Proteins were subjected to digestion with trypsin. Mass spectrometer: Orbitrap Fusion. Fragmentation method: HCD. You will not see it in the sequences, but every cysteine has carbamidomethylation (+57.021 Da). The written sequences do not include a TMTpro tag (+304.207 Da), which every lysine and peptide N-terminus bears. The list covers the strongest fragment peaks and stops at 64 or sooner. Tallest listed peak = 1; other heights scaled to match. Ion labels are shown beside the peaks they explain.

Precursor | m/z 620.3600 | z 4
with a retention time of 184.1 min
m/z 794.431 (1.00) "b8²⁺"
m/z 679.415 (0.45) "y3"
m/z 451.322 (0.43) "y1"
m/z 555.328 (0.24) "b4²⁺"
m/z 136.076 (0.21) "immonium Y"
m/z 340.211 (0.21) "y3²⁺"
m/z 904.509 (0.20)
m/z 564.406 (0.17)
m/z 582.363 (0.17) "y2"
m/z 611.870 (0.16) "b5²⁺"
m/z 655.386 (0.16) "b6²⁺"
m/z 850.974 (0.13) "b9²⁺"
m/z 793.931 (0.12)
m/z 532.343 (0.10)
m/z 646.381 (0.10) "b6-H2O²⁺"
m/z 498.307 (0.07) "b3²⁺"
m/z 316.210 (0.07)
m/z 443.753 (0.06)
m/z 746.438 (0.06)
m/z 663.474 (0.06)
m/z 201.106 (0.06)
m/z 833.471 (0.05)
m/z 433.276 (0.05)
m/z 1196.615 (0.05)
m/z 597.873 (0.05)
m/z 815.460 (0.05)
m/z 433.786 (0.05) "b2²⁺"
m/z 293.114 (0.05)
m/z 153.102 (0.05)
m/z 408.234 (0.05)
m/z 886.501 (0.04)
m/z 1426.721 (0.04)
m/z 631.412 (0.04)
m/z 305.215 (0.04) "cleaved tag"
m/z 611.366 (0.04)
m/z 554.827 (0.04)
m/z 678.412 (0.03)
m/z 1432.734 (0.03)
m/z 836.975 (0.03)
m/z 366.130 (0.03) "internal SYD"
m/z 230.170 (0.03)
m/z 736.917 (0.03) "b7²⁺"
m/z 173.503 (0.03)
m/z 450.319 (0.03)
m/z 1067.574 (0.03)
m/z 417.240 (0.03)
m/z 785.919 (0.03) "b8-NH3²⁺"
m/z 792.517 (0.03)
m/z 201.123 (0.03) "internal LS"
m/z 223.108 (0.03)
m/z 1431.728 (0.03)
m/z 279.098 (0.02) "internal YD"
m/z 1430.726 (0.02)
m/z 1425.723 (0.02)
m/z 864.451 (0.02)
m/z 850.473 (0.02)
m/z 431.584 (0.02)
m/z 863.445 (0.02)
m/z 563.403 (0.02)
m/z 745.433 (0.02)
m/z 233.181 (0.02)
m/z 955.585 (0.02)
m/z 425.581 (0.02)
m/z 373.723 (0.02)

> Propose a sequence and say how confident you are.
EKENLSYDLVPMK
Est. probability: 99%

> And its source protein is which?
Heat shock protein 105 kDa (Hsph1, Q61699), residues 83 to 95.

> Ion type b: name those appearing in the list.
b2, b3, b4, b5, b6, b7, b8 and b9.

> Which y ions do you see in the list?
y1, y2 and y3.

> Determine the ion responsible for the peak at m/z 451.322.
mz=451.322; ion=y1; description=the last residue (K), charge 1+